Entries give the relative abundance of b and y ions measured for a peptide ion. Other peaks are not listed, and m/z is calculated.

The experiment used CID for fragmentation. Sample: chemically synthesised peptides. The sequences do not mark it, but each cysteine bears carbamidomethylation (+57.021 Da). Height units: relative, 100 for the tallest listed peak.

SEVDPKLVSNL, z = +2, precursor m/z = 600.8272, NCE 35
m=217.082 i=38 (b_2),
m=246.145 i=8 (y_2),
m=316.150 i=21 (b_3),
m=333.177 i=20 (y_3),
m=385.742 i=5 (y_7^2),
m=431.177 i=38 (b_4),
m=432.245 i=13 (y_4),
m=443.256 i=2 (y_8^2),
m=478.258 i=8 (b_9^2),
m=492.790 i=16 (y_9^2),
m=528.230 i=3 (b_5),
m=535.280 i=100 (b_10^2),
m=545.329 i=6 (y_5),
m=557.311 i=9 (y_10^2),
m=656.325 i=4 (b_6),
m=673.424 i=4 (y_6),
m=769.409 i=9 (b_7),
m=770.477 i=66 (y_7),
m=868.477 i=58 (b_8),
m=885.504 i=42 (y_8),
m=955.509 i=20 (b_9),
m=984.572 i=44 (y_9),
m=1069.552 i=9 (b_10)

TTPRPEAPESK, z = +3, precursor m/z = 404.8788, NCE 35
m=147.113 i=1 (y_1),
m=182.097 i=1 (y_3^2),
m=203.103 i=12 (b_2),
m=228.632 i=1 (b_4^2),
m=230.624 i=1 (y_4^2),
m=234.145 i=4 (y_2),
m=266.142 i=1 (y_5^2),
m=277.158 i=1 (b_5^2),
m=300.155 i=1 (b_3),
m=330.664 i=1 (y_6^2),
m=377.198 i=1 (b_7^2),
m=425.725 i=1 (b_8^2),
m=457.241 i=1 (y_8^2),
m=490.246 i=2 (b_9^2),
m=505.767 i=100 (y_9^2),
m=531.277 i=1 (y_5),
m=533.762 i=1 (b_10^2),
m=553.309 i=1 (b_5),
m=556.291 i=1 (y_10^2),
m=753.389 i=1 (b_7),
m=757.373 i=1 (y_7)

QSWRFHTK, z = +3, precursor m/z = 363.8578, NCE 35
m=147.113 i=7 (y_1),
m=193.113 i=1 (y_3^2),
m=216.098 i=5 (b_2),
m=248.160 i=18 (y_2),
m=266.648 i=1 (y_4^2),
m=279.643 i=3 (b_4^2),
m=344.698 i=12 (y_5^2),
m=385.219 i=5 (y_3),
m=402.177 i=1 (b_3),
m=421.706 i=14 (b_6^2),
m=437.738 i=52 (y_6^2),
m=472.230 i=72 (b_7^2),
m=481.254 i=100 (y_7^2),
m=532.288 i=4 (y_4),
m=558.278 i=1 (b_4),
m=705.347 i=1 (b_5)

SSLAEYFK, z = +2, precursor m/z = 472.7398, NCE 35
m=147.113 i=7 (y_1),
m=175.071 i=19 (b_2),
m=288.155 i=10 (b_3),
m=294.181 i=4 (y_2),
m=329.166 i=1 (y_5^2),
m=359.193 i=11 (b_4),
m=385.708 i=37 (y_6^2),
m=429.224 i=5 (y_7^2),
m=457.245 i=13 (y_3),
m=488.235 i=4 (b_5),
m=586.287 i=32 (y_4),
m=651.298 i=3 (b_6),
m=657.324 i=100 (y_5),
m=770.408 i=93 (y_6),
m=798.367 i=6 (b_7),
m=857.440 i=3 (y_7)